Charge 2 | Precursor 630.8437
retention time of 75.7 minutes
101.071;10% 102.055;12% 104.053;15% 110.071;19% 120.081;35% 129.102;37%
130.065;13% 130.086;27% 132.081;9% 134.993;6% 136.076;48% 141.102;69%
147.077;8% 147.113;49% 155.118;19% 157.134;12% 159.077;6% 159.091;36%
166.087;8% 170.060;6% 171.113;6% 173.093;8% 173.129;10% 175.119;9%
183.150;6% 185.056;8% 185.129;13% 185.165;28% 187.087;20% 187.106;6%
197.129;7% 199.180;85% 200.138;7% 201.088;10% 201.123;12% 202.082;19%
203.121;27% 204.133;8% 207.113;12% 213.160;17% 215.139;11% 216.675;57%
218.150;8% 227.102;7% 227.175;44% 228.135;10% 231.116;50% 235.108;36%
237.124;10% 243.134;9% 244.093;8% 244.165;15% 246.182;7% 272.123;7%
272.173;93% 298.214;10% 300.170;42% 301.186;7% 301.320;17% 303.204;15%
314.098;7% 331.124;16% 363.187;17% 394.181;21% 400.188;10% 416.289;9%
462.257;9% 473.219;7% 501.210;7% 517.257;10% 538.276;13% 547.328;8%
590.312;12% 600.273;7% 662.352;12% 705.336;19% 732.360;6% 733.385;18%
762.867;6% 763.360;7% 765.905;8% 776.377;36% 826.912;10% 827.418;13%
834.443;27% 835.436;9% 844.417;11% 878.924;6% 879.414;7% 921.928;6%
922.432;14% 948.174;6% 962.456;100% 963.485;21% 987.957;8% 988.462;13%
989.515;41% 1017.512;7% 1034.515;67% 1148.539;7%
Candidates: {"LLAETADMIGVK": "fairly confident"}
PTMs: none | Chemical formula: C55H97N13O18S | Bonds covered: 10 of 11 | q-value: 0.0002 | Protein: Calcium-binding protein 1 (Cabp1, Q9JLK7) | Position in protein: 151-162 | Taxon: Mus musculus | Precursor neutral mass: 1259.673 Da | Residues the ladder does not order: none
Assigned peaks:
- 102.055: immonium E
- 104.053: immonium M
- 129.102: y_1-H2O
- 130.086: y_1-NH3
- 147.113: y_1
- 199.180: a_2
- 227.175: b_2
- 246.182: y_2
- 298.214: b_3
- 303.204: y_3
- 416.289: y_4
- 547.328: y_5
- 662.352: y_6
- 733.385: y_7
- 834.443: y_8
- 963.485: y_9
- 1034.515: y_10

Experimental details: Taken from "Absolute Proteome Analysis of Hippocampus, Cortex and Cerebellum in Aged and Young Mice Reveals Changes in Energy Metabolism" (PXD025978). The sample material stems from Mus musculus. The sample: strain: C57BL/10J; extract: SDS lysate, MED FASP LysC and trypsin digest. The digestion used trypsin. Note that the data were acquired on Q Exactive HF with HCD fragmentation.